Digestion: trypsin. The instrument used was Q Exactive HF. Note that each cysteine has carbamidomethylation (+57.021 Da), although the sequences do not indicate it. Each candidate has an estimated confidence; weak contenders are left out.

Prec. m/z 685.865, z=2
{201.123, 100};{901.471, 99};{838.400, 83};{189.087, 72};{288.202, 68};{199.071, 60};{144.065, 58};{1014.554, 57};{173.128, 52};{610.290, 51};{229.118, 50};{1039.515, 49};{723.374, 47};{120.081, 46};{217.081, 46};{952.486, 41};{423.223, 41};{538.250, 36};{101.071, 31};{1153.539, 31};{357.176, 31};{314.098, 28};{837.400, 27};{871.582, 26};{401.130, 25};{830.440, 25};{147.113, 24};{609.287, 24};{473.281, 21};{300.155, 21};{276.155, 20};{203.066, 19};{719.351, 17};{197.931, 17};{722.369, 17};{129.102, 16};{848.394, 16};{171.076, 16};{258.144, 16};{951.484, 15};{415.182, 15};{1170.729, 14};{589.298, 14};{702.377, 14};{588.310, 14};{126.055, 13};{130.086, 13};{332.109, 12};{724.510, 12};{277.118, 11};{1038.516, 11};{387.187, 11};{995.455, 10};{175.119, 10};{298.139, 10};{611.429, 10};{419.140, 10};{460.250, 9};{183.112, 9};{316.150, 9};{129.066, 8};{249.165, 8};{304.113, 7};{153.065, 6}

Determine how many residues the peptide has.
The peptide is 12 residues long.

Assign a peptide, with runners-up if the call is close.
DLQIAQLEGDIR (high, 99%)

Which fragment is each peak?
175.119: y1 +R
288.202: y2 +I
460.250: y4 +GD
589.298: y5 +E
702.377: y6 +L
830.440: y7 +Q
901.471: y8 +A
1014.554: y9 +I
229.118: b2 +DL
357.176: b3 +Q
951.484: b9-NH3
201.123: a2
300.155: int. LEG
415.182: int. LEGD
101.071: Q immonium
Probably mixed in: DTDSLDLADFEK (2+), giving y1 147.113, b2 217.081, y2 276.155, b3 332.109, b4 419.140, y3 423.223, y4 538.250, y5 609.287, y6 722.369, y7 837.400